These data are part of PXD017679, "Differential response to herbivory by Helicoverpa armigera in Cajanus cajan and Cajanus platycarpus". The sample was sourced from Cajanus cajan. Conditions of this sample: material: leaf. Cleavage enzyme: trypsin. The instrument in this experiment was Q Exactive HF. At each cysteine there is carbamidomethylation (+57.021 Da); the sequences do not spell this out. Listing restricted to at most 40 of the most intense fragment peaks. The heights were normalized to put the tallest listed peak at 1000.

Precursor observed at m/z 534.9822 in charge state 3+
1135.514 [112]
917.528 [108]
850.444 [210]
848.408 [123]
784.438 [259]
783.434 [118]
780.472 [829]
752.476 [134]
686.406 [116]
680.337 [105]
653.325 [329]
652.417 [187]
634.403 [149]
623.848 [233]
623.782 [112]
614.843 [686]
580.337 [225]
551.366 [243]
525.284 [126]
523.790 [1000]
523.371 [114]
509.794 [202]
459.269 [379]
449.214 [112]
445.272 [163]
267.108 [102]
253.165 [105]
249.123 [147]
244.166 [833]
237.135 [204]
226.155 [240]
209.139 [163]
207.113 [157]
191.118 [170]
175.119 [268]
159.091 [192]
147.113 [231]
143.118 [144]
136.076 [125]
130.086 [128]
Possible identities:
* LRAPLTQHEISLPK [0.99]
Mods: none
Monoisotopic mass: 1601.9253 Da
Precursor error: -0.3 ppm
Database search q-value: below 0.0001
Protein match: Indole-3-acetate beta-glucosyltransferase (KK1_037009, A0A151RGP2)
Protein positions: 153-166
Protein's organism: Cajanus cajan
Measured neutral mass: 1601.925 Da
Marked peaks:
* 130.086 = y1-NH3
* 147.113 = y1
* 226.155 = y2-H2O
* 244.166 = y2
* 253.165 = b2-NH3
* 267.108 = int HE
* 459.269 = b8(2+)
* 523.371 = a5
* 523.790 = b9(2+)
* 551.366 = b5
* 580.337 = b10(2+)
* 614.843 = b11-H2O(2+)
* 623.848 = b11(2+)
* 634.403 = b6-H2O
* 652.417 = b6
* 686.406 = y6
* 752.476 = a7
* 780.472 = b7
* 917.528 = b8